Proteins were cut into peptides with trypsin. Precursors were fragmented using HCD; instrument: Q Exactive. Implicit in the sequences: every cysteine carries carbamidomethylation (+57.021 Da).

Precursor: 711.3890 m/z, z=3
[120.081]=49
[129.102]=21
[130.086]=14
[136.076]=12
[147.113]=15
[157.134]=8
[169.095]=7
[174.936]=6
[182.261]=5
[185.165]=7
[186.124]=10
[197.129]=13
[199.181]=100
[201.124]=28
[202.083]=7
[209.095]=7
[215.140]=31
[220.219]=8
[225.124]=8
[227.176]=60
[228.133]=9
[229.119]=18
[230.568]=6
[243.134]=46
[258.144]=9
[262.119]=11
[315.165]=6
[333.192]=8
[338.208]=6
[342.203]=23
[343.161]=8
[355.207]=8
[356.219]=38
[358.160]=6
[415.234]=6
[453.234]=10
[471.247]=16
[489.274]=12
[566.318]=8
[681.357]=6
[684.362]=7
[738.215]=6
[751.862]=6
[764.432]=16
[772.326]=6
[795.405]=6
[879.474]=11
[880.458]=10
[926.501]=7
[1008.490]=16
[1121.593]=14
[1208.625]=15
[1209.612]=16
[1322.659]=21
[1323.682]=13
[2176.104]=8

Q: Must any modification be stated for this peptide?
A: No, none.

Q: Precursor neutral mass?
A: Evaluating 3 × (m/z − 1.00728) gives 2131.145 Da.

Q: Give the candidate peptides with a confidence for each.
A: ILELLDINSLEDFKNVEK - firm

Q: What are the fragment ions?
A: 147.11: y1, 489.27: y4, 764.43: y6, 879.47: y7, 1008.49: y8, 1121.59: y9, 1208.63: y10, 1322.66: y11, 227.18: b2, 356.22: b3, 129.10: y1-H2O, 130.09: y1-NH3, 258.14: y2-H2O, 471.25: y4-H2O, 880.46: y15-NH3^2+, 338.21: b3-H2O, 199.18: a2, 201.12: internal SL, 202.08: internal NS, 215.14: internal LE-CO, 225.12: internal LE-H2O, 228.13: internal IN, 229.12: internal LD, 243.13: internal LE, 315.17: internal INS, 342.20: internal LLD, 343.16: internal DIN, 358.16: internal LED, 120.08: Imm-F